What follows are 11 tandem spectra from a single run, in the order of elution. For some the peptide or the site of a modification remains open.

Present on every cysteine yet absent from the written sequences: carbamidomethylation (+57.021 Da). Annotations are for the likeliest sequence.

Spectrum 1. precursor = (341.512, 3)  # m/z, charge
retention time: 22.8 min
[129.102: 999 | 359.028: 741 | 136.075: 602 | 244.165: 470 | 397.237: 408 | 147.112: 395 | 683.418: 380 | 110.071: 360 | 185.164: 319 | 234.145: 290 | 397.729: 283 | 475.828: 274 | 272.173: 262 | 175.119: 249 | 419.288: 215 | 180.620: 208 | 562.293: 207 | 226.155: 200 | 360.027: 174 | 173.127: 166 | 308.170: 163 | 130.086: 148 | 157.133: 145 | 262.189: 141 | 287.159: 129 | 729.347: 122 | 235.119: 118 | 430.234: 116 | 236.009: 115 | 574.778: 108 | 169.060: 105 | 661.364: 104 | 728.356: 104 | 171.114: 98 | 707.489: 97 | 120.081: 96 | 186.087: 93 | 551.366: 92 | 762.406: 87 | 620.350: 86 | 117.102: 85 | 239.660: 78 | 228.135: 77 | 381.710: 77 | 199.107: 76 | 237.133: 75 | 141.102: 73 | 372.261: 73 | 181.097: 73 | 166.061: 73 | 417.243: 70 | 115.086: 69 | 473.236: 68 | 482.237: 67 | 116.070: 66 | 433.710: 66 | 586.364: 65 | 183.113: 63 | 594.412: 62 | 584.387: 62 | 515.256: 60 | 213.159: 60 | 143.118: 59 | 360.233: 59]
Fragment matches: immonium Y = 136.08; y1 = 175.12; y3++ = 180.62; y8+++ = 287.16; y3 = 360.23; y7++ = 381.71; y8++ = 430.23; y5 = 562.29; y6 = 661.36; y7 = 762.41
Best candidate: YPTVSDGKR (99%)
Observed mass: 1021.514 Da

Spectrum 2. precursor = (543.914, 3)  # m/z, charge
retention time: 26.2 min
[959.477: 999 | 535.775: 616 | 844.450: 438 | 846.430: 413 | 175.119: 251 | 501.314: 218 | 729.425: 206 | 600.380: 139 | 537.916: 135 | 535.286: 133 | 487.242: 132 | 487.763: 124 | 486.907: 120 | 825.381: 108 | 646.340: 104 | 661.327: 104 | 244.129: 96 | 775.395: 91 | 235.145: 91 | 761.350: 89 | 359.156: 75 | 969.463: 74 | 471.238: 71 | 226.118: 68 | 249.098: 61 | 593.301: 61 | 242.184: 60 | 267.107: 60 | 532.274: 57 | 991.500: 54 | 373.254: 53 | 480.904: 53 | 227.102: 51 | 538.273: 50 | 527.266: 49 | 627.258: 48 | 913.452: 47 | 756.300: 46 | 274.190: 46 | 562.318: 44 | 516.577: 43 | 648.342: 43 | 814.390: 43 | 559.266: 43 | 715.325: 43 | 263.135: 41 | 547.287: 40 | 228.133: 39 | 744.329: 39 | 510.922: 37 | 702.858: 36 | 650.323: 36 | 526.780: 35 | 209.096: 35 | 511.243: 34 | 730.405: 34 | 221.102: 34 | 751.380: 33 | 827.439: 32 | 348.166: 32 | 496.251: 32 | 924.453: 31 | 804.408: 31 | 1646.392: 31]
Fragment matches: y1 = 175.12; b2-H2O = 249.10; b2 = 267.11; b3-H2O = 348.17; y4 = 532.27; p-H2O+++ = 537.92; y9++ = 559.27; b5 = 627.26; y6-NH3 = 744.33; b6 = 756.30; y6 = 761.35
Best candidate: EHVM(ox)NEIDNNKDR (90%)
Observed mass: 1628.720 Da
Probable second peptide in the scan: KDDEVQVVR (2+, m/z 544.29): b2 = 244.13; y2 = 274.19; b3 = 359.16; y3 = 373.25; y4 = 501.31; y5 = 600.38; b6 = 715.33; y6 = 729.43; b7 = 814.39; y7 = 844.45; y8 = 959.48

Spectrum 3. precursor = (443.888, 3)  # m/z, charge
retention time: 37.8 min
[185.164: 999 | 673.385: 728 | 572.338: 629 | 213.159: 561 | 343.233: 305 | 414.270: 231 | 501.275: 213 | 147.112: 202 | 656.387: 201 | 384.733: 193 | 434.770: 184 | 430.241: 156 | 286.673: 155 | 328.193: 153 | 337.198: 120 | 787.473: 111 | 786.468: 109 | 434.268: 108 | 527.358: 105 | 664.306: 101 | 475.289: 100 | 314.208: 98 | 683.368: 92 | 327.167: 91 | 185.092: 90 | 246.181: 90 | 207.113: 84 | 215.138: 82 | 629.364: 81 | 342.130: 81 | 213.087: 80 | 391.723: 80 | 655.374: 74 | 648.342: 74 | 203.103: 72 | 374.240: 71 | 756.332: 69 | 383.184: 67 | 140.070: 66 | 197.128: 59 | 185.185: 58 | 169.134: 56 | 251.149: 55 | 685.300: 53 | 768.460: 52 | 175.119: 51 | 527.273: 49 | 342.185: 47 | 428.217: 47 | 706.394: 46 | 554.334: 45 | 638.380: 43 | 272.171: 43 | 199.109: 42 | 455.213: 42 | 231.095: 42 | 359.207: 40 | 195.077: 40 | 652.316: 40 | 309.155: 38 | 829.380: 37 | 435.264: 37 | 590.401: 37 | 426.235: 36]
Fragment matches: y1 = 175.12; y4-NH3++ = 207.11; b2 = 251.15; y2 = 272.17; y3 = 359.21; y4 = 430.24; y5 = 501.28; y6 = 648.34; b6-H2O = 664.31; b7 = 829.38
Best candidate: HLQDSTFAASPR (90%)
Observed mass: 1328.642 Da

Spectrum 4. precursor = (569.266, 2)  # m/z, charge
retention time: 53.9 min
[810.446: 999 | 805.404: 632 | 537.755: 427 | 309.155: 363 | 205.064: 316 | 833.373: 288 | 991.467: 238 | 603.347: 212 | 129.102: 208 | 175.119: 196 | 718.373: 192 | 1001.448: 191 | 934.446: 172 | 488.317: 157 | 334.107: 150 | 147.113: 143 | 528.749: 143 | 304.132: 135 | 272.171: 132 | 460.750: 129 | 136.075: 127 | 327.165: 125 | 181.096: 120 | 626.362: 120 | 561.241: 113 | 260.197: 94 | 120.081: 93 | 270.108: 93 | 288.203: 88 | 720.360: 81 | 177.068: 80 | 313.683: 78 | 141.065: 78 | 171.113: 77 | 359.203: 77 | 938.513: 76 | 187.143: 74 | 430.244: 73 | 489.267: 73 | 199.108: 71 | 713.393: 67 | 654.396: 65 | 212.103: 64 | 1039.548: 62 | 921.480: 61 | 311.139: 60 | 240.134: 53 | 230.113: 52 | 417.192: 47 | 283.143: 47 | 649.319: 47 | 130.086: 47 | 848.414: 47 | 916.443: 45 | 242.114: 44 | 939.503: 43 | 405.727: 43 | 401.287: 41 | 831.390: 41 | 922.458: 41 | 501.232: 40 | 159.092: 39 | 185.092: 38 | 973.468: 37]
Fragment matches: y1-H2O = 129.10; y1-NH3 = 130.09; b2-H2O = 141.07; y1 = 147.11; y2 = 260.20; y5 = 649.32; y6 = 720.36; y7-NH3 = 831.39; y7 = 848.41
Best candidate: ASMQAEMELK (90%)
Observed mass: 1136.517 Da
Probable second peptide in the scan: M(ox)GESDDSILR (2+, m/z 569.75): y1 = 175.12; b2 = 205.06; y2 = 288.20; b3 = 334.11; y3 = 401.29; y4 = 488.32; y5 = 603.35; y6 = 718.37; y7 = 805.40; y8 = 934.45; y9 = 991.47

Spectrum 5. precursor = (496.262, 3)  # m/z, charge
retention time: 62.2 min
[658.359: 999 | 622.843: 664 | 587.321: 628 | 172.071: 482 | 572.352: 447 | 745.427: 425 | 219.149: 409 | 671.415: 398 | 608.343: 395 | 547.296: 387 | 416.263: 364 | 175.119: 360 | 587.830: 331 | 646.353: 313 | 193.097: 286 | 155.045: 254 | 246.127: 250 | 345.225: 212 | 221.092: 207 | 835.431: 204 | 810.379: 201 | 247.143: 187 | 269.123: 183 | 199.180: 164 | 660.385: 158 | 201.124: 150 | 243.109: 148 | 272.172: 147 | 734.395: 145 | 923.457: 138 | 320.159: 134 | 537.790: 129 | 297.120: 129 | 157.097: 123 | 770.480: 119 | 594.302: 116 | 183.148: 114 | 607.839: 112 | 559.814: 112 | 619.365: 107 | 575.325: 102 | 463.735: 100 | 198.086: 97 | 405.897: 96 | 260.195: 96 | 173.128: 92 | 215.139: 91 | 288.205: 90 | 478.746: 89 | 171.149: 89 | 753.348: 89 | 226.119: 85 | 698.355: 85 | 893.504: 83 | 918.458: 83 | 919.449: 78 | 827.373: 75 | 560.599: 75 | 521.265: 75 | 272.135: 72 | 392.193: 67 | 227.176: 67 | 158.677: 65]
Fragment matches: b2-NH3 = 155.05; b2 = 172.07; y1 = 175.12; b3 = 243.11; b4-NH3 = 297.12; y3 = 345.23; y4 = 416.26; y9++ = 537.79; y5 = 547.30; y10++ = 587.32; y11++ = 622.84; y12++ = 658.36; y6 = 660.39; b7 = 698.36; b8-NH3 = 810.38; y8 = 918.46; b9-NH3 = 923.46
Best candidate: GNAAVREELMAAVR (99%)
Species: Cricetulus griseus; Observed mass: 1485.764 Da

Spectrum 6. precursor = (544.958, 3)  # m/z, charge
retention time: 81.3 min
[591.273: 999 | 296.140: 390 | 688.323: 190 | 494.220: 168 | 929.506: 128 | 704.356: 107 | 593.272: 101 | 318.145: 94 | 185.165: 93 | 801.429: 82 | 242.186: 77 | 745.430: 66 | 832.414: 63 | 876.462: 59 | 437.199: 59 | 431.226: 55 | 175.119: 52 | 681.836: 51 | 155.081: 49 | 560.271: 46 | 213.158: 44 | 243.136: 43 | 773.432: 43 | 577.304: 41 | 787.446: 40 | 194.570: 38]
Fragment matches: int. PG = 155.08; y1 = 175.12; b2 = 242.19; int. LE = 243.14; y5++ = 296.14; int. PGY = 318.15; int. PGYL = 431.23; y3 = 437.20; y4 = 494.22; int. PGYLE = 560.27; y5 = 591.27; int. PGYLEQ = 688.32; y6 = 704.36; y7 = 832.41; b8 = 929.51
Best candidate: LKPGYLEQLPGMMR (99%)
Observed mass: 1631.852 Da

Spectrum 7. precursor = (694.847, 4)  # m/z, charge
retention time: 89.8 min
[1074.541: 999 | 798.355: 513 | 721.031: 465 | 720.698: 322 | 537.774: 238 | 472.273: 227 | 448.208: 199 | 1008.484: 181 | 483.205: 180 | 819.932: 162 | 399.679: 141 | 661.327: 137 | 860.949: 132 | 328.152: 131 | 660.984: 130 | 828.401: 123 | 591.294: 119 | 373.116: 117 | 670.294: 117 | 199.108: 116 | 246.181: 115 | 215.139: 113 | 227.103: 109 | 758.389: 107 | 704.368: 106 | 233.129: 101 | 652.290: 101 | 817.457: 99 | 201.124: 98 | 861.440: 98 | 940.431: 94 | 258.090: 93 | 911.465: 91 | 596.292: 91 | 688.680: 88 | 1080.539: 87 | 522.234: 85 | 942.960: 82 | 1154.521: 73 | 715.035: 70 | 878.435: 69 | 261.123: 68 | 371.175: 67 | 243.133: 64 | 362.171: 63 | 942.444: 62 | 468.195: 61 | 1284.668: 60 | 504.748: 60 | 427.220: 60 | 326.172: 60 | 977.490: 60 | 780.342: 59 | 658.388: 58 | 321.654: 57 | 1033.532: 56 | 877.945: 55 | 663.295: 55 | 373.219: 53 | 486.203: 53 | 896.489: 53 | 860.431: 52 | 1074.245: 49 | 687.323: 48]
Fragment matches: b3-H2O = 373.12; b4-H2O = 486.20; y6 = 658.39; y20+++ = 720.70; y20+++ isotope = 721.03; y21+++ = 758.39; y15++ = 819.93; y8 = 896.49; y20++ = 1080.54
Best candidate: ECTLLPDTAHPDAAFQLTHAAQQLK (60%)
Observed mass: 2775.359 Da
Probable second peptide in the scan: GSHMGTVQPIPCLLSMPTR (3+, m/z 694.68): y3 = 373.22; y5 = 591.29; b7 = 670.29; y6 = 704.37; b8 = 798.36; y7 = 817.46; y8 = 977.49; b10 = 1008.48; y9 = 1074.54; y11 = 1284.67

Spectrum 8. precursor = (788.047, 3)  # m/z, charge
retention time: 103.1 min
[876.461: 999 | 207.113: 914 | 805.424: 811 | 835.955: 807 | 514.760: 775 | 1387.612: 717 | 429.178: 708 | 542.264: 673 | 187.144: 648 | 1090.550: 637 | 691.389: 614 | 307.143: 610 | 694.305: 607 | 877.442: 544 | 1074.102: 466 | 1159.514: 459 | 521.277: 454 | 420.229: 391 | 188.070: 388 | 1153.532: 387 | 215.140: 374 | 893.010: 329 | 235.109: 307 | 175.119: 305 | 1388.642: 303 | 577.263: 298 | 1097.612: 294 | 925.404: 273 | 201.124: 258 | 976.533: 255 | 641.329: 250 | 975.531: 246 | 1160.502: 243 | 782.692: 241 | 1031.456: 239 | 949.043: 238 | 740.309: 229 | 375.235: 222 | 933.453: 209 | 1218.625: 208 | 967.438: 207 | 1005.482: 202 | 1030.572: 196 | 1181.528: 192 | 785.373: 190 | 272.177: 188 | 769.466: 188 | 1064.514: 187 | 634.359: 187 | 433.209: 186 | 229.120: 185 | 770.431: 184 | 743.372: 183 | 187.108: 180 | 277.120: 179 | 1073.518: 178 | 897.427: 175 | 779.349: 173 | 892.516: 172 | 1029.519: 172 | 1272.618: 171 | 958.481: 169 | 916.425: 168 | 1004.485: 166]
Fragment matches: int. LT-CO = 187.14; int. LD-CO = 201.12; a2 = 207.11; int. LT = 215.14; int. LD = 229.12; b2 = 235.11; y2 = 307.14; y3 = 420.23; y4 = 521.28; y5 = 634.36; y6 = 691.39; b11++ = 694.31; b13++ = 779.35; b6 = 785.37; y7 = 805.42; y8 = 876.46; b7 = 916.43; y9 = 975.53; y9 isotope = 976.53; b8 = 1031.46; y18++ = 1064.51; y10-NH3 = 1073.52; y10 = 1090.55; b9 = 1159.51; b11 = 1387.61
Best candidate: AYWQVHMDQLDVANGLTLCK (99%)
Species: Cricetulus griseus; Observed mass: 2361.119 Da

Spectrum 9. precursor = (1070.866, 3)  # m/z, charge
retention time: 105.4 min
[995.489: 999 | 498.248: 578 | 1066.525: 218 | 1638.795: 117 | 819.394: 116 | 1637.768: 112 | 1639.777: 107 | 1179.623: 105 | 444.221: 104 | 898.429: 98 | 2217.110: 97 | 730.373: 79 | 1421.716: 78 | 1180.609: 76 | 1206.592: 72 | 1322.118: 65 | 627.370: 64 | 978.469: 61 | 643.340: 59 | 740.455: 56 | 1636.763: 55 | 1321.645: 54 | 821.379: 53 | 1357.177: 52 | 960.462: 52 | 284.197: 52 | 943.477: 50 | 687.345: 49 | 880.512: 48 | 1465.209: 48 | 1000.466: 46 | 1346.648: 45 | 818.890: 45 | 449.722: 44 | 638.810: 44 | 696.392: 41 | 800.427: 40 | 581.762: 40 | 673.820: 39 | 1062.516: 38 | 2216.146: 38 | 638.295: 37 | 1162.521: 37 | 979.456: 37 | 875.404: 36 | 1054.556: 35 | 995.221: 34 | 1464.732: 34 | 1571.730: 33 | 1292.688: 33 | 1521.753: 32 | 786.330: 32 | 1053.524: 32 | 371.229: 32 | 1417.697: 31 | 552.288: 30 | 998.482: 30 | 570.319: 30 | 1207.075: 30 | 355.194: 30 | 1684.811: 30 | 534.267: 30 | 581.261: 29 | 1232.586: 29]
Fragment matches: b3 = 284.20; int. PEK = 355.19; b4 = 371.23; y4 = 444.22; y9++ = 449.72; y10++ = 498.25; b6 = 570.32; y7 = 687.35; int. PEKVEI = 696.39; b8 = 800.43; y9 = 898.43; y10-NH3 = 978.47; y10 = 995.49; y11 = 1066.53; b11 = 1162.52; y12 = 1179.62; y13 = 1292.69; y14 = 1421.72; b21 = 2216.15
Best candidate: GILSQAMVMCASSPEKVEILAPPNGSVPGDR (90%)
Observed mass: 3209.576 Da

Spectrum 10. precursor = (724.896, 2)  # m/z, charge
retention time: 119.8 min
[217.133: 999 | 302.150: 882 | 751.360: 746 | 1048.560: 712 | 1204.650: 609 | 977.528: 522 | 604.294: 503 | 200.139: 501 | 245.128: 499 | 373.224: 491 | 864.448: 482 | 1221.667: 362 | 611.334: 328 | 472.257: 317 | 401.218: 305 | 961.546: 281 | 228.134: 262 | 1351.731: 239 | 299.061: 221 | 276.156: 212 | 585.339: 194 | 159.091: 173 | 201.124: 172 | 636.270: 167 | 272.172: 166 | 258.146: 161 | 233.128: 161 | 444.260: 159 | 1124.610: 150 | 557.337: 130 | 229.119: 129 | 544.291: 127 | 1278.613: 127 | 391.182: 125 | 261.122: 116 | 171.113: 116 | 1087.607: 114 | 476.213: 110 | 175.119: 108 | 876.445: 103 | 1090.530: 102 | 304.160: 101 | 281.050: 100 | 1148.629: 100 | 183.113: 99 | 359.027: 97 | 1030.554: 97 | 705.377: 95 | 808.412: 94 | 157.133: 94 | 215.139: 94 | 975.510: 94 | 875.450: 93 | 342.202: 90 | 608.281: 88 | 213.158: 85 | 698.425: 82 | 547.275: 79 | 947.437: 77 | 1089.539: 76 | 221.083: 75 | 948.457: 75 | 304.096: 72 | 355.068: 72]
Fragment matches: int. VA = 171.11; a2 = 217.13; int. GVA = 228.13; b2 = 245.13; y2-H2O = 258.15; y2 = 276.16; b3 = 302.15; a4 = 373.22; y3 = 391.18; b4 = 401.22; a5 = 444.26; b5 = 472.26; y5 = 547.28; b6 = 585.34; y6 = 604.29; b7 = 698.43; y7 = 751.36; y8 = 864.45; y9 = 977.53; y10-H2O = 1030.55; y10 = 1048.56; y12 = 1204.65; y13 = 1351.73
Best candidate: PFGVALLFGGVDEK (90%)
Observed mass: 1447.777 Da

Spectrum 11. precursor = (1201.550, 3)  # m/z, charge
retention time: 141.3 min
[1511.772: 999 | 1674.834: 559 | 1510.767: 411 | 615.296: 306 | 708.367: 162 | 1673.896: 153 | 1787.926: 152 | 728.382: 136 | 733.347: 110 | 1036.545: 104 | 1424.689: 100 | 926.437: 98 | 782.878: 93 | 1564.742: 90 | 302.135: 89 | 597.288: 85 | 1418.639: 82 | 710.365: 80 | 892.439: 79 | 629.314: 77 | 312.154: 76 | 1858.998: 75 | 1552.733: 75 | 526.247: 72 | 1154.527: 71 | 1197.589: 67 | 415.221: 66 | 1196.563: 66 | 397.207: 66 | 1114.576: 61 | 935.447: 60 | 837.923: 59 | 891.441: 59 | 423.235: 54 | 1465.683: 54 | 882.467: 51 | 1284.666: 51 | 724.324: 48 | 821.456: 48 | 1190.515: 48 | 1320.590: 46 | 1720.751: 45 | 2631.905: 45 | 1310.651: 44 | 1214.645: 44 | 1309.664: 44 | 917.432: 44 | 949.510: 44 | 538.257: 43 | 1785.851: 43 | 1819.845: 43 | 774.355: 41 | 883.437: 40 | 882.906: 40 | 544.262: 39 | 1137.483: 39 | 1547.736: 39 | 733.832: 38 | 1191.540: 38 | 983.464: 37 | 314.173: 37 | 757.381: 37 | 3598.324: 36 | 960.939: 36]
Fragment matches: y3 = 423.24; y4 = 538.26; y6 = 708.37; y7 = 821.46; y9 = 949.51; y10 = 1036.55; b11 = 1190.52; y11 = 1196.56; y12 = 1309.66; b13 = 1418.64; y13 = 1424.69; y14 = 1552.73
Best candidate: EMADAFHLAGFEVWDVTMQDLCSGAIGLDTFR (90%)
Observed mass: 3601.628 Da

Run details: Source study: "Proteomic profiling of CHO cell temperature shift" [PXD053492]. The material is from Cricetulus griseus. The study asks how lowering culture temperature changes the proteome of a monoclonal antibody-producing CHO-K1 cell line. Shake-flask cultures were grown at 37 °C, and after 48 h some flasks were shifted to 31 °C while the others stayed at 37 °C. Cells were sampled for label-free LC-MS/MS proteomics. Sample conditions: strain: CHO-K1 (monoclonal antibody producing); material: cells; medium: SFM-II; treatment: 37 °C (no shift). Cleavage enzyme: trypsin. The measurements used Orbitrap Eclipse as the mass spectrometer and HCD for fragmentation.